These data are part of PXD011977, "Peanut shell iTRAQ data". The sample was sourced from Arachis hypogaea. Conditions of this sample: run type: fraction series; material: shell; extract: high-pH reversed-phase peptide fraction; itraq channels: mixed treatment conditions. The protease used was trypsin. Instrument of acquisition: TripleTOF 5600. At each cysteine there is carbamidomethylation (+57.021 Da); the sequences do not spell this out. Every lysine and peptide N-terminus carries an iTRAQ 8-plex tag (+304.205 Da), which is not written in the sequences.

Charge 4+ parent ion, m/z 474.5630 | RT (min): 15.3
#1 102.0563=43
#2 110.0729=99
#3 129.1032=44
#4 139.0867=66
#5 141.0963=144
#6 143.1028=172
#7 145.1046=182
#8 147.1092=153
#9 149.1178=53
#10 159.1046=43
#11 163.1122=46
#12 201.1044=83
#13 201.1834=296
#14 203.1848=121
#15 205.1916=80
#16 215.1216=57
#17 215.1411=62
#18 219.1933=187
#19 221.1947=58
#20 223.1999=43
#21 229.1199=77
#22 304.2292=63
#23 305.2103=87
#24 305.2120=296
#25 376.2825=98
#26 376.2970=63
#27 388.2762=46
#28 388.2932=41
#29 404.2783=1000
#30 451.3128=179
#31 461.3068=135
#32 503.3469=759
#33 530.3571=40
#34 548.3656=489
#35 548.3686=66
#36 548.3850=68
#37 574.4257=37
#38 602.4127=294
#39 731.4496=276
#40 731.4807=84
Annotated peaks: [(451.3128, "y1"), (548.3686, "y2"), (404.2783, "b1"), (503.3469, "b2"), (602.4127, "b3"), (731.4496, "b4"), (530.3571, "y2-H2O"), (376.2825, "a1"), (574.4257, "a3"), (305.2103, "cleaved tag")]
Proposed sequence: VVVELAKPK
Probability correct: 99%
Modified residues: only the fixed ones | Chemical formula: C67[13C]21H155N20[15N]3O21 | Theoretical neutral mass: 1894.2383 Da | Error: -8.1 ppm | Backbone bonds with an ion: 6 of 8 | Neutral mass: 1894.223 Da